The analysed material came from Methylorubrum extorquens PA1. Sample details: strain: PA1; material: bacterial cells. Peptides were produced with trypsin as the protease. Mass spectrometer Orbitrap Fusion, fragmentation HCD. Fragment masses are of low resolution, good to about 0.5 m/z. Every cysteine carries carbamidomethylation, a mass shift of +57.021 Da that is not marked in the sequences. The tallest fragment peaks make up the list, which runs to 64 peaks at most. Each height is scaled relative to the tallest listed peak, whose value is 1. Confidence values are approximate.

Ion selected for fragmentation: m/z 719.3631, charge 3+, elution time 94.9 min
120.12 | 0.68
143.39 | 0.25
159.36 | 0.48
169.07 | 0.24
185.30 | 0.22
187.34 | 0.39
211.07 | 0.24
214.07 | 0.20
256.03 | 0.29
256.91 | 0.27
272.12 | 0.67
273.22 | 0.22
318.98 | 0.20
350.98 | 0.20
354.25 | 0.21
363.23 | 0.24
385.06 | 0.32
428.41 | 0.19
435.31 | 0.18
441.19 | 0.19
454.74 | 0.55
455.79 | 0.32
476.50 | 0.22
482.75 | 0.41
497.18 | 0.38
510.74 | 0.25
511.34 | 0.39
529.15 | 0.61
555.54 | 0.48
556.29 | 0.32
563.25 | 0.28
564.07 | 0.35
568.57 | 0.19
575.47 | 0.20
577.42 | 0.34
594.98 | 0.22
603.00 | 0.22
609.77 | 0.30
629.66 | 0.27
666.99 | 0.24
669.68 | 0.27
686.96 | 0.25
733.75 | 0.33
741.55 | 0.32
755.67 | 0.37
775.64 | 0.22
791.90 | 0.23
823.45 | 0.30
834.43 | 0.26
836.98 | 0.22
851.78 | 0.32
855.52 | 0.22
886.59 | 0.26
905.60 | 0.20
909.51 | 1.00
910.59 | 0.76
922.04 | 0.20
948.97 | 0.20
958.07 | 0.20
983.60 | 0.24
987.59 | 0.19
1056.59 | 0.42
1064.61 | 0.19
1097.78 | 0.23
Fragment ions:
555.54: y5
741.55: y6 +W
909.51: y8 +PA
1056.59: y9 +F
669.68: y12 2+ +PAL
256.03: b3 +GPT
987.59: b10
851.78: b16 2+
120.12: imm. F
159.36: imm. W
Best match: GPTIGFDMPALFPAWTAHAR
Confidence: fairly high
Mods: none; Elemental formula: C101H146N26O25S; Calculated mass: 2155.0673 Da; Matched intensity: 22%; Stretches of unproven order: G1-T3, I4-M8, P9-A10, P13-A14, A17-R20